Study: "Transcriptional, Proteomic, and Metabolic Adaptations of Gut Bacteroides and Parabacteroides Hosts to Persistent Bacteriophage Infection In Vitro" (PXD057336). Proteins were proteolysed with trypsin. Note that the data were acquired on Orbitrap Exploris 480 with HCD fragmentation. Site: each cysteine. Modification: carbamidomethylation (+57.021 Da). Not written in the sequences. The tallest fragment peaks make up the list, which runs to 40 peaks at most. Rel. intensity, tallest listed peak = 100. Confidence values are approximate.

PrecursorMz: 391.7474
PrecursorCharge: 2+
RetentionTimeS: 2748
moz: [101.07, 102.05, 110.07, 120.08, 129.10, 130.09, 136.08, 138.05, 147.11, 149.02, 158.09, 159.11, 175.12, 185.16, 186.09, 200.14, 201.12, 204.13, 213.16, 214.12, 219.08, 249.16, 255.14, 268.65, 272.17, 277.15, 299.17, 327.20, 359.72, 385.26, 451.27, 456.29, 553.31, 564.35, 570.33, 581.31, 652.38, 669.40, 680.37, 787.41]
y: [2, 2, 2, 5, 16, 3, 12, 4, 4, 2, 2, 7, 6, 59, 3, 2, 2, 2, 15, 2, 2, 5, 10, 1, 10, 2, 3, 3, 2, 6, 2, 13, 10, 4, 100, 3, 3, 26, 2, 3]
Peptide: IVNALPR, 0.99
Elemental formula: C35H63N11O9; Monoisotopic mass: 781.4810 Da; Share of listed intensity explained: 76%; Bonds covered: 6 of 6; Observed mass: 781.480 Da
Fragment assignments: 158.09 (y1-NH3), 175.12 (y1), 185.16 (a2), 186.09 (int NA), 213.16 (b2), 214.12 (int VN), 255.14 (y2-NH3), 272.17 (y2), 277.15 (y5-NH3++), 299.17 (int NAL), 327.20 (b3), 385.26 (y3), 456.29 (y4), 553.31 (y5-NH3), 570.33 (y5), 652.38 (y6-NH3), 669.40 (y6)